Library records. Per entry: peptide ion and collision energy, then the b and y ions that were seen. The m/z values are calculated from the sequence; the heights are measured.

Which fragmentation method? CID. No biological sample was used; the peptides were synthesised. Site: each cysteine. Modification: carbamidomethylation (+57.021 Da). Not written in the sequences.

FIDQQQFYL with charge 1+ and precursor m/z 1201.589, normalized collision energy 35
376.187/0.040 <b3>
504.245/0.060 <b4>
570.292/0.050 <y4>
632.304/0.160 <b5>
698.351/0.060 <y5>
760.362/0.300 <b6>
826.409/0.050 <y6>
907.431/0.780 <b7>
941.436/0.070 <y7>
1054.520/0.020 <y8>
1070.494/1.000 <b8>

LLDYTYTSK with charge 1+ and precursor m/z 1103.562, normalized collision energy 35
335.193/0.080 <y3>
342.202/0.040 <b3>
498.256/0.370 <y4>
505.266/0.070 <b4>
599.304/0.330 <y5>
606.313/0.160 <b5>
762.367/1.000 <y6>
769.377/0.140 <b6>
870.424/0.090 <b7>
877.394/0.420 <y7>
957.456/0.070 <b8>
990.478/0.050 <y8>

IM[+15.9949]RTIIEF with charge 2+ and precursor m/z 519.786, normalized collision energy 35
166.086/0.210 <y1>
261.127/0.030 <b2>
295.129/0.150 <y2>
316.183/0.020 <b5^2>
372.725/0.150 <b6^2>
389.727/0.020 <y6^2>
408.213/0.100 <y3>
417.228/0.060 <b3>
437.247/1.000 <b7^2>
463.244/0.030 <y7^2>
622.345/0.020 <y5>
631.360/0.280 <b5>
744.444/0.950 <b6>
778.446/0.080 <y6>
873.486/0.520 <b7>
925.481/0.020 <y7>

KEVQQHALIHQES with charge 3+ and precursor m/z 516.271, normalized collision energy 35
235.092/0.073 <y2>
243.140/0.049 <b4^2>
258.145/0.146 <b2>
357.213/0.073 <b3>
363.151/0.171 <y3>
363.693/0.073 <y6^2>
375.698/0.244 <b6^2>
399.211/0.049 <y7^2>
411.217/0.342 <b7^2>
467.759/0.317 <b8^2>
485.272/0.268 <b4>
500.210/0.390 <y4>
524.301/0.073 <b9^2>
531.770/0.073 <y9^2>
592.830/0.830 <b10^2>
595.799/0.049 <y10^2>
613.294/0.220 <y5>
645.333/0.390 <y11^2>
656.860/0.366 <b11^2>
709.855/1.000 <y12^2>
721.381/0.561 <b12^2>
726.378/0.268 <y6>
750.389/0.049 <b6>
797.415/0.220 <y7>
934.474/0.024 <y8>
1047.595/0.049 <b9>

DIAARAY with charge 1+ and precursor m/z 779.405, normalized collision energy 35
229.118/0.010 <b2>
300.155/0.040 <b3>
371.193/0.020 <b4>
409.219/0.010 <y3>
480.257/0.010 <y4>
527.294/0.180 <b5>
551.294/0.040 <y5>
598.331/0.080 <b6>
664.378/1.000 <y6>

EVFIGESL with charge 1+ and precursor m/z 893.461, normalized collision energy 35
348.177/0.020 <y3>
376.187/0.210 <b3>
405.198/0.050 <y4>
489.271/0.230 <b4>
518.282/0.600 <y5>
546.292/0.160 <b5>
665.350/0.840 <y6>
675.335/1.000 <b6>
762.367/0.810 <b7>